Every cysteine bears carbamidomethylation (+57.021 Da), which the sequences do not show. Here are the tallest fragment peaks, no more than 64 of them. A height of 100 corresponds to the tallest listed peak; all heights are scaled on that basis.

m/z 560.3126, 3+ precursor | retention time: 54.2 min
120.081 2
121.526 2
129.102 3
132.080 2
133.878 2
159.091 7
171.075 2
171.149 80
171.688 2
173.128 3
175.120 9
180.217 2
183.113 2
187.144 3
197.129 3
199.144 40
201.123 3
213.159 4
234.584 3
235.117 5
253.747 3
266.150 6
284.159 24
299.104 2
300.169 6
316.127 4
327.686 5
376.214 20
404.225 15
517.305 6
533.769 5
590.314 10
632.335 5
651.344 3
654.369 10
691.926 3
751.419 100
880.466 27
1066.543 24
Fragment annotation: 175.120 [y_1 +R]; 404.225 [y_3 +TQ]; 517.305 [y_4 +I]; 654.369 [y_5 +H]; 327.686 [y_5^2]; 751.419 [y_6 +P]; 376.214 [y_6^2]; 880.466 [y_7 +E]; 1066.543 [y_8 +W]; 533.769 [y_8^2]; 590.314 [y_9^2 +L]; 199.144 [b_2 +VV]; 632.335 [y_10-NH3^2]; 171.149 [a_2]; 173.128 [int LS-CO]; 183.113 [int LS-H2O]; 201.123 [int LS]; 213.159 [int VL]; 235.117 [int PH]; 300.169 [int LW]; 316.127 [int WE]; 159.091 [imm(W)]
Possible peptides: {"VVLSTLWEPHITQR": "99%"}
Formula: C77H123N21O21 | Calculated mass: 1677.9202 Da | Error: -2.5 ppm | Share of listed intensity explained: 85% | Bonds covered: 9 of 13 | Species: Homo sapiens | Measured neutral mass: 1677.916 Da | Residues the ladder does not order: L3-T5, T12-Q13

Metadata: The sample under study is from Homo sapiens. Method used for fragmentation: HCD.